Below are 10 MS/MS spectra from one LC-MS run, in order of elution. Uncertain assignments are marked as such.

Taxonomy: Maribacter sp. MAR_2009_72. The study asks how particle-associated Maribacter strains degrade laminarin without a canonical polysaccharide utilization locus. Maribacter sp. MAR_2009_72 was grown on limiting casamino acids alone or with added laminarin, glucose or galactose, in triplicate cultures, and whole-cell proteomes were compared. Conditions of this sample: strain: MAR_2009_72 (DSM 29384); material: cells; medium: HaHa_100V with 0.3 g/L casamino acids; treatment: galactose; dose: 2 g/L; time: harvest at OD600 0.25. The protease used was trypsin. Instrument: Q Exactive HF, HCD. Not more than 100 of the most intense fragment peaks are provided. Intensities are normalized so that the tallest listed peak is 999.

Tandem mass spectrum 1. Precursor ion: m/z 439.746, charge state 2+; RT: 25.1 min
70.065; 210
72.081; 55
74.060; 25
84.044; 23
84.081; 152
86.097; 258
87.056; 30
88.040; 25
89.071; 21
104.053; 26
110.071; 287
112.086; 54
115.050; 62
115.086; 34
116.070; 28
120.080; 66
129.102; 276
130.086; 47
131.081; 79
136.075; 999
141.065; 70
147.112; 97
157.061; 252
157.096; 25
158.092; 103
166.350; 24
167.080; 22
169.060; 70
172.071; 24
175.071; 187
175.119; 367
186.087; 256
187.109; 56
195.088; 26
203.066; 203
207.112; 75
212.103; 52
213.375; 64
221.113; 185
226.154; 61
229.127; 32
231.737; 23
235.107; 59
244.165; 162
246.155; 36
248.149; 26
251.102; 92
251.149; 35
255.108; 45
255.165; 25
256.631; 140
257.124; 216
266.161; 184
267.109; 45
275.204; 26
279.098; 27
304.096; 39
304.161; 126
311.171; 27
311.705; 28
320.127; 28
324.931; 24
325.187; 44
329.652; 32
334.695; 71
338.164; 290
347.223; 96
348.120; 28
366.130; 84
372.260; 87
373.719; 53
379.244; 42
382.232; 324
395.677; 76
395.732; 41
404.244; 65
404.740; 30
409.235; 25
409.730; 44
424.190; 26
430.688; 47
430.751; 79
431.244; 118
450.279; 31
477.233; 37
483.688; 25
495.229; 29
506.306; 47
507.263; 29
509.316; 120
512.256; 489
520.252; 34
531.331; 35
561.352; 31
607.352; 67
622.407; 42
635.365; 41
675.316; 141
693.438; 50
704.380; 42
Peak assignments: 74.060 [immonium T], 86.097 [immonium L/I], 88.040 [a1], 112.086 [immonium R-NH3], 120.080 [immonium F], 158.092 [y1-NH3], 175.119 [y1], 229.127 [y2-NH3], 246.155 [y2], 255.108 [b2-NH3], 373.719 [y6-NH3^2], 382.232 [y6^2], 506.306 [y4], 520.252 [b4], 607.352 [y5], 704.380 [b6]
Leading candidate: DRTFLAR (fairly high)
Formula: C38H63N13O11
Intensity explained: 17%
Bond coverage: 6 of 6

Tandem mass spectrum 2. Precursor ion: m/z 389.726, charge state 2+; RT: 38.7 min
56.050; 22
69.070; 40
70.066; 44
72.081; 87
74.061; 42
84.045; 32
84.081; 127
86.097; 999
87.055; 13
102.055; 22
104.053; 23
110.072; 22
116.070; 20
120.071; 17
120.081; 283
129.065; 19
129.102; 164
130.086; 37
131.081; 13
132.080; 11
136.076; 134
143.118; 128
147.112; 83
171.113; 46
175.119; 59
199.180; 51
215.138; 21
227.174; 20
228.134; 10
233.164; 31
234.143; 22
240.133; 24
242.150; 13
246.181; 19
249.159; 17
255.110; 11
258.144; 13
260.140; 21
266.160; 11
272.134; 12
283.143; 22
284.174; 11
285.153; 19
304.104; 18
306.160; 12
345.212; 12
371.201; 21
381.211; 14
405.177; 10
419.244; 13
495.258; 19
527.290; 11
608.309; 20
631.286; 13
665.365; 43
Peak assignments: 84.081 [immonium K-NH3], 86.097 [immonium L/I], 87.055 [immonium N], 120.081 [immonium F], 129.102 [y1-H2O], 130.086 [y1-NH3], 143.118 [a2], 147.112 [y1], 171.113 [b2], 228.134 [int LN], 234.143 [y2], 285.153 [int GLN], 381.211 [y3], 495.258 [y4], 527.290 [b5-H2O], 665.365 [y6]
Leading candidate: IGLNFSK (fairly high)
Formula: C36H59N9O10
Intensity explained: 66%
Bond coverage: 6 of 6
Protein match: M24 family metallopeptidase (V1I91_13610, A0ABU7IX02)

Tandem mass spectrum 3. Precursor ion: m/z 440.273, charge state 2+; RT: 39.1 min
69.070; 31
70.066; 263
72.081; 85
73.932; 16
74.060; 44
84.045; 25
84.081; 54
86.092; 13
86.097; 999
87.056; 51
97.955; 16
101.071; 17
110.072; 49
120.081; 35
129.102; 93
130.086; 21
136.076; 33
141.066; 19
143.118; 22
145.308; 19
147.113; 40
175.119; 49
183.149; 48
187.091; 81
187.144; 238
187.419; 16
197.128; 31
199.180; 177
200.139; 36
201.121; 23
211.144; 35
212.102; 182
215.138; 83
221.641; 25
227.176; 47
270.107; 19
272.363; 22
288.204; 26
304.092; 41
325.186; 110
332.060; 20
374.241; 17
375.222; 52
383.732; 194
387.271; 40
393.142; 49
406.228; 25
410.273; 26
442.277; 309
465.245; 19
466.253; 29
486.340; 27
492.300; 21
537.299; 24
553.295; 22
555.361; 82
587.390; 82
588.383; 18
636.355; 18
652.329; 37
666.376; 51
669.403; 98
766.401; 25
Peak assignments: 70.066 [immonium P], 72.081 [immonium V], 86.097 [immonium L/I], 87.056 [immonium N], 175.119 [y1], 183.149 [a2], 197.128 [int PV], 211.144 [b2], 212.102 [int PN], 221.641 [y4^2], 325.186 [b3], 375.222 [y7-NH3^2], 383.732 [y7^2], 442.277 [y4], 555.361 [y5], 669.403 [y6]
Leading candidate: LPNLPVAR (low)

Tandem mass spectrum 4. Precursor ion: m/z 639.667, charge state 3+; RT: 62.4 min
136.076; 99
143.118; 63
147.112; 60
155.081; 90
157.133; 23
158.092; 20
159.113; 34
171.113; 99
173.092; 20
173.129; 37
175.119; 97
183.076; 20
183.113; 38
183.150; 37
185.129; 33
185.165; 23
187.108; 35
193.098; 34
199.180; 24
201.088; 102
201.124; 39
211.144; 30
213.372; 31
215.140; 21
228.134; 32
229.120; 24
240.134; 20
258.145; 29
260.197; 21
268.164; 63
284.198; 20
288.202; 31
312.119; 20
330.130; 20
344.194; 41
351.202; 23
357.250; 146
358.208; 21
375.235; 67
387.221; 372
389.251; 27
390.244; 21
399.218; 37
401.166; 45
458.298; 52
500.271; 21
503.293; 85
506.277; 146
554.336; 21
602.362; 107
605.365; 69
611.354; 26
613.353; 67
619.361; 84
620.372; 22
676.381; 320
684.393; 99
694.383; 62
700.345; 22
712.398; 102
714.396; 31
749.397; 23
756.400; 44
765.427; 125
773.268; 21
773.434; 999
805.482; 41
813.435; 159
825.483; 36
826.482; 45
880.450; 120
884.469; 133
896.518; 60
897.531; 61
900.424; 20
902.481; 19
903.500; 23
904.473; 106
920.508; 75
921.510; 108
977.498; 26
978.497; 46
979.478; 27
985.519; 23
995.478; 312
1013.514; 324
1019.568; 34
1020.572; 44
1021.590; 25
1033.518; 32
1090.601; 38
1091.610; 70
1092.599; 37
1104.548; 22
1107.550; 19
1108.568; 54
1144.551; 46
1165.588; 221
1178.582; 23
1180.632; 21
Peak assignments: 143.118 [int GL-CO], 155.081 [int PG], 157.133 [int LA-CO], 158.092 [y1-NH3], 171.113 [int GL], 173.092 [int AE-CO], 173.129 [int SL-CO], 175.119 [y1], 183.076 [int AE-H2O], 183.113 [int SL-H2O], 185.129 [int LA], 201.088 [int AE], 201.124 [int SL], 240.134 [b2-H2O], 258.145 [b2], 268.164 [int PGL], 288.202 [y2], 312.119 [int EAE-H2O], 330.130 [int EAE], 358.208 [y3-NH3], 375.235 [y3], 387.221 [y7^2], 401.166 [int AEAE], 500.271 [b4], 506.277 [y4], 613.353 [b5], 619.361 [y5], 676.381 [y6], 684.393 [b6], 756.400 [y7-NH3], 773.434 [y7], 813.435 [b7], 884.469 [b8], 904.473 [y8], 985.519 [a9], 1013.514 [b9], 1033.518 [y9], 1104.548 [y10], 1144.551 [b10]
Leading candidate: KEIELAEAEMPGLMSLR (high)
Formula: C82H141N21O27S2
Intensity explained: 56%
Bond coverage: 14 of 16
Protein match: Adenosylhomocysteinase (ahcY, A0A223V6N1)
Apparently also in the isolation window: KSGAPLGTIAVDSIFTPIK (3+, m/z 639.04): 147.112 [y1], 260.197 [y2], 344.194 [b4], 357.250 [y3], 458.298 [y4], 605.365 [y5], 611.354 [b7], 712.398 [b8], 805.482 [y7], 825.483 [b9], 896.518 [b10], 920.508 [y8]

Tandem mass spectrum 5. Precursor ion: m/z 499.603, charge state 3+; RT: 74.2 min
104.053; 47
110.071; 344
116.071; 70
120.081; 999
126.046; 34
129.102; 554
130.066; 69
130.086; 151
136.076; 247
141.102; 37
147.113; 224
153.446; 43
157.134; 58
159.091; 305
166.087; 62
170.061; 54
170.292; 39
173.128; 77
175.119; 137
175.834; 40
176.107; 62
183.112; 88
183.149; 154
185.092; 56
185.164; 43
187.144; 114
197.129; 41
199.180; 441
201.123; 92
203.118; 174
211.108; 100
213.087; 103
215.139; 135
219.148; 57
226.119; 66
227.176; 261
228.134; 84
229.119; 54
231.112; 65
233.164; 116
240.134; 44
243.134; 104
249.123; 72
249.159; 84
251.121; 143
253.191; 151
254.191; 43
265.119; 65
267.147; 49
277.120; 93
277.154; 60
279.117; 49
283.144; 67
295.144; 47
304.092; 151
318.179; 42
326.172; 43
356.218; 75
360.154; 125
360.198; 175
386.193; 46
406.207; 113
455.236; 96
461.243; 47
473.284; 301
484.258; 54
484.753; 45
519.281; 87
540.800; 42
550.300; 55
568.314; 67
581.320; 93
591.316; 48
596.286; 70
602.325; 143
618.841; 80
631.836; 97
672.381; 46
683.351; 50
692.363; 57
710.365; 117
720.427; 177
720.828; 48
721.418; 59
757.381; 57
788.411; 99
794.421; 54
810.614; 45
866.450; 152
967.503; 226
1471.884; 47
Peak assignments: 120.081 [immonium F], 136.076 [immonium Y], 159.091 [immonium W], 175.119 [y1], 199.180 [a2], 227.176 [b2], 360.198 [y3], 386.193 [y6-NH3^2], 473.284 [y4], 602.325 [y5], 683.351 [y11-H2O^2], 692.363 [y11^2], 788.411 [y6]
Leading candidate: LIFYTAWEIANR (medium); alternatively LIFYTAWELANR (very low)
Mass alone cannot separate the I and L versions.

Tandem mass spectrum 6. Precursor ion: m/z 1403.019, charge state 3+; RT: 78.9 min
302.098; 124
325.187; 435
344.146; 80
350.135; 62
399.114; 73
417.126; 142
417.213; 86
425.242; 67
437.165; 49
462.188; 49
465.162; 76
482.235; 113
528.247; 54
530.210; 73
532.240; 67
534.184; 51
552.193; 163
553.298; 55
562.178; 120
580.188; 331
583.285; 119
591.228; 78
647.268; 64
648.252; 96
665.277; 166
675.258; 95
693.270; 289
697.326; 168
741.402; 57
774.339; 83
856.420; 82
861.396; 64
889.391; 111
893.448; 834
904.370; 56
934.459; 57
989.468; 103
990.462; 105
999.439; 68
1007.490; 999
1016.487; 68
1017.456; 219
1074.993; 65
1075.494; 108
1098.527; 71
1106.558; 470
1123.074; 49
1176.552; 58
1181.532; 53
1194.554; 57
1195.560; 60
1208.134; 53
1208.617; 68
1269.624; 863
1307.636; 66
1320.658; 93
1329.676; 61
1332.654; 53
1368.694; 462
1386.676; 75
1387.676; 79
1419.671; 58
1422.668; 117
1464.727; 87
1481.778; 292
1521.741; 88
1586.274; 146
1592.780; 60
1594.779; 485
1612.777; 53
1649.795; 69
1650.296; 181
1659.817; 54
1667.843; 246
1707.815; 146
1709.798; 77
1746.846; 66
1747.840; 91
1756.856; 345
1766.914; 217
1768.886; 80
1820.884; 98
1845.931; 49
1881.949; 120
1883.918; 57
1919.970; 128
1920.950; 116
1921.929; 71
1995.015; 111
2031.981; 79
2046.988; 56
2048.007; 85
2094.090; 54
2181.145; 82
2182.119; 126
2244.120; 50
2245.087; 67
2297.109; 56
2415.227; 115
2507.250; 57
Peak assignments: -
Leading candidate: not identified

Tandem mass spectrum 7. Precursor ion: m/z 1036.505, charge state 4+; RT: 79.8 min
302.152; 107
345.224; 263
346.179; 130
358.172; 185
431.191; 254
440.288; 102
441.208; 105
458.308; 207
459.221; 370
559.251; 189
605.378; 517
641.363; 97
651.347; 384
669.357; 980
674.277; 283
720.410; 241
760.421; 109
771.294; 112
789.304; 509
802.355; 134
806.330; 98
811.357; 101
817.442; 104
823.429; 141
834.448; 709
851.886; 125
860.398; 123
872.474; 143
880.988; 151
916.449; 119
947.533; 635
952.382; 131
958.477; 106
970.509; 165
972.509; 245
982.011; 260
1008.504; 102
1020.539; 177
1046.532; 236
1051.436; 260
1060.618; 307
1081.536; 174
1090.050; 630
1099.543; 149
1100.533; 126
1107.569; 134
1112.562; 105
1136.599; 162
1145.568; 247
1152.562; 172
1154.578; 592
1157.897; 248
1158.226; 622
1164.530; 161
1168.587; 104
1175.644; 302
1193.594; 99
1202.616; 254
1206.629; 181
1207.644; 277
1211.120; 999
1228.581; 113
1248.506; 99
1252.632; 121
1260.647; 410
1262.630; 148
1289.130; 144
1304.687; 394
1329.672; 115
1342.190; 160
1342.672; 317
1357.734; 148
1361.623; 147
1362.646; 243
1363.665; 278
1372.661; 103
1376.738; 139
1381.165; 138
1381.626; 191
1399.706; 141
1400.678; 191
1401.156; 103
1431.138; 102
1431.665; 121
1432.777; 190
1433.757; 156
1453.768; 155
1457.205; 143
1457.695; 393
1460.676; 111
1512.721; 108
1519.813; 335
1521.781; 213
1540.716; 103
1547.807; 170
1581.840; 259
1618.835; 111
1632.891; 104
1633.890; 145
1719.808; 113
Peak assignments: -
Leading candidate: unassigned

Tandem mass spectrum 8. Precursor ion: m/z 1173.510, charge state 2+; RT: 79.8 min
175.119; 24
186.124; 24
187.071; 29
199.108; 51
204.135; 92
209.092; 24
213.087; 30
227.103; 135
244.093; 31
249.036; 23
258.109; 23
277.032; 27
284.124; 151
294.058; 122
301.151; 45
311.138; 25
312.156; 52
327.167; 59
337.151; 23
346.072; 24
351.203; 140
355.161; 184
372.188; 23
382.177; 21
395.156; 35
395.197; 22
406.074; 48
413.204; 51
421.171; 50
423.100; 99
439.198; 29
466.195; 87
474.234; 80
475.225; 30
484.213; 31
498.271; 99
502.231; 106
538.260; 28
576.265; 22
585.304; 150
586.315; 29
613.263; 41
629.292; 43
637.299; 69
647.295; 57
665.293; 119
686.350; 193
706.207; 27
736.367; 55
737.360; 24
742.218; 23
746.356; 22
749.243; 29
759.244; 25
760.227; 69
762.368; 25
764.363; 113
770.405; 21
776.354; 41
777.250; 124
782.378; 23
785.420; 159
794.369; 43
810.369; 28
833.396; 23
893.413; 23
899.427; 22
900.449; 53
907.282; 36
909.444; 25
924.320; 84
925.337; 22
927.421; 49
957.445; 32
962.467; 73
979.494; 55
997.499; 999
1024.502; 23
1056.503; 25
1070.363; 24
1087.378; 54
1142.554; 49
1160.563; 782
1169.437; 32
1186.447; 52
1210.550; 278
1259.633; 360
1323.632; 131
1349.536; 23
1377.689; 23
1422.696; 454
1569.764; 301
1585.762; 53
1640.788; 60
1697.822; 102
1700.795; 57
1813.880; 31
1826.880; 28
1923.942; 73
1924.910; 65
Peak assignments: -
Leading candidate: not identified

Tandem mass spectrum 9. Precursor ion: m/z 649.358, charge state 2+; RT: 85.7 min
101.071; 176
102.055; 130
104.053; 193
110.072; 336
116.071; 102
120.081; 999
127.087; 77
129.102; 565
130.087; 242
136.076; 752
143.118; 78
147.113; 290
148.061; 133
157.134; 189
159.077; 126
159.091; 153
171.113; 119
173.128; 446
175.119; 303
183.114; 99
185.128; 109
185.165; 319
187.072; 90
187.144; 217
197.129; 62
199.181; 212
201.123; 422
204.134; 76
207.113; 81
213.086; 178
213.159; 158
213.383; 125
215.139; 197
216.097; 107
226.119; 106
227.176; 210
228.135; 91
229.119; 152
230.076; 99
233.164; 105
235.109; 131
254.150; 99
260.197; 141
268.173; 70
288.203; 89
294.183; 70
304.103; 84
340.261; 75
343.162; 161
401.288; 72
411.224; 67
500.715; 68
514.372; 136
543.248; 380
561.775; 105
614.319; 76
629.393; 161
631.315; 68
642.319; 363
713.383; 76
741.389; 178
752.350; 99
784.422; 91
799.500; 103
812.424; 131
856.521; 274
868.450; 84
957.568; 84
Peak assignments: -
Leading candidate: none found

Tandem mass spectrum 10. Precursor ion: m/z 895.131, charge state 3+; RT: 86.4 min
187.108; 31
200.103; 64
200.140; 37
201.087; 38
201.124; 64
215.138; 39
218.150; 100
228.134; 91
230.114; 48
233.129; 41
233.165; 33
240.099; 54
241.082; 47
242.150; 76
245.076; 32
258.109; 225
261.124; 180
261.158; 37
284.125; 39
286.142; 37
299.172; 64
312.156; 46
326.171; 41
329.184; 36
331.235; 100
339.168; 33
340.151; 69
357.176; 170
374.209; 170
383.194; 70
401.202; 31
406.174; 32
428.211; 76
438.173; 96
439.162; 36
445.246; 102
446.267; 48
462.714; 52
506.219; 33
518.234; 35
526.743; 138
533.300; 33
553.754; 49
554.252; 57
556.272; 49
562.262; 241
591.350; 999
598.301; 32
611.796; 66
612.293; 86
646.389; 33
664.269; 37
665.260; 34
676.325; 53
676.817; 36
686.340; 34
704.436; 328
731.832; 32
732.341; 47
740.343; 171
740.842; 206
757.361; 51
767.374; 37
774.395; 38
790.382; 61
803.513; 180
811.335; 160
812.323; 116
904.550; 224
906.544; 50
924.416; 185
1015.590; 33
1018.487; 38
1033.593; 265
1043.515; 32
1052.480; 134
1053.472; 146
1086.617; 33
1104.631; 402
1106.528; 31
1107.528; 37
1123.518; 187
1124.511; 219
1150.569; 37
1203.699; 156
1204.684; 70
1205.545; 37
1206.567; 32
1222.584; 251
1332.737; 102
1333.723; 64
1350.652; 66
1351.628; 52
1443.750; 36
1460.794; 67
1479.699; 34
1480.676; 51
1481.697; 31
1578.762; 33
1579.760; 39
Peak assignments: -
Leading candidate: unassigned